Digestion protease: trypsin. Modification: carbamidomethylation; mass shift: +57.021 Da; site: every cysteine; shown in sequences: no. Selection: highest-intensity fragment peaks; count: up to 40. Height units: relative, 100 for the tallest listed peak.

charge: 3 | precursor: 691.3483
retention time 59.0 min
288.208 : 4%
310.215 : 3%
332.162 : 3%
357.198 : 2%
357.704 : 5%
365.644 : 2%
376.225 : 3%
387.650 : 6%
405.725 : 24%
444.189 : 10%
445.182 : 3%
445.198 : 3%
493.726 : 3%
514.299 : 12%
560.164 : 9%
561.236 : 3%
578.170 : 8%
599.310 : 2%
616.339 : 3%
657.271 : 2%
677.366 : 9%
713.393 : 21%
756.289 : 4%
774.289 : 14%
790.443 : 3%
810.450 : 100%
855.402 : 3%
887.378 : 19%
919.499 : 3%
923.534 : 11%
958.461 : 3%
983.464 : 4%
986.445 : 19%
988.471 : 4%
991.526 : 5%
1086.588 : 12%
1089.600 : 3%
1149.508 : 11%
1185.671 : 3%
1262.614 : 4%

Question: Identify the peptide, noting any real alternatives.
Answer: ECCQPVLVYIPPQAELR
ID confidence: 99%
Other contenders: nothing close

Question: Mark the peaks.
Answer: 810.450 (y7); 405.725 (y7++); 713.393 (y6); 887.378 (b7); 986.445 (b8); 774.289 (b6); 1086.588 (y9); 923.534 (y8); 1149.508 (b9); 560.164 (b4-H2O); 578.170 (b4); 756.289 (b6-H2O); 1262.614 (b10); 288.208 (y2); 310.215 (int PVL); 616.339 (y5); 1185.671 (y10); 376.225 (int LVY); 599.310 (y5-NH3); 357.198 (y6++)